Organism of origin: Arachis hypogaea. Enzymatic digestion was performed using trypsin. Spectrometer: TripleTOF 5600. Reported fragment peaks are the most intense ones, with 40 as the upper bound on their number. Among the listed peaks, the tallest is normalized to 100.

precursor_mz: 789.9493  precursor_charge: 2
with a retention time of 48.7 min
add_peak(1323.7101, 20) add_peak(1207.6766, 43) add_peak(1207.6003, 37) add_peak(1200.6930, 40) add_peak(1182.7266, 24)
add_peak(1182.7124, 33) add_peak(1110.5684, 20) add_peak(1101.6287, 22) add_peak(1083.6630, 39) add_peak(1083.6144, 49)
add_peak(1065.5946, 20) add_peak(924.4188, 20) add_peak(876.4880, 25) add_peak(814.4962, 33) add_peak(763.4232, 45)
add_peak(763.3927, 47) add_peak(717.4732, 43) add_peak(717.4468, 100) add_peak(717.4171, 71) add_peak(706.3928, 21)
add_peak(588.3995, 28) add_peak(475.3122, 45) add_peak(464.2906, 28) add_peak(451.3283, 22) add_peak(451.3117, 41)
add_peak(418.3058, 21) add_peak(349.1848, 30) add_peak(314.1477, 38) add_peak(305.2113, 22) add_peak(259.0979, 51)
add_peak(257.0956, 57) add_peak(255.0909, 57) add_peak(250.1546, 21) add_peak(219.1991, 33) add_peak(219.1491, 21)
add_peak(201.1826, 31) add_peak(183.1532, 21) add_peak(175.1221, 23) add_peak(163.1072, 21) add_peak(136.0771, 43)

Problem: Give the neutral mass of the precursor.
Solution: 1577.884 Da, the result of (m/z minus 1.00728) times 2.

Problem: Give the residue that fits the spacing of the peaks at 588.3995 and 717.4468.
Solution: A residue mass of 129.0426, that of glutamate (E), matches the observed gap of 129.0473.

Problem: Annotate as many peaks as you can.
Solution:
ion	m/z
b2	475.3122
b3	588.3995
b4	717.4468
b5	814.4962
b8	1101.6287
b9	1200.6930
b8-H2O	1083.6144
b9-H2O	1182.7124
cleaved tag	305.2113

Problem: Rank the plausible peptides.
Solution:
1. [iTRAQ8plex]-GLIEPISSVFVN (confidence 0.99)

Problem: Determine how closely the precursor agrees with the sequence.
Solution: The m/z calculates to 789.9559, so the error is -8.3 ppm.

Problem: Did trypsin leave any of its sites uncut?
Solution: No, none.

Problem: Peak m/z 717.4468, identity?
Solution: m/z 717.4468: b4, the first 4 residues (GLIE), charge 1+.

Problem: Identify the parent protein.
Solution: D-3-phosphoglycerate dehydrogenase (Ahy_B09g099960, A0A444XV99), residues 433 to 444; it is shared, with other genes numbering 1.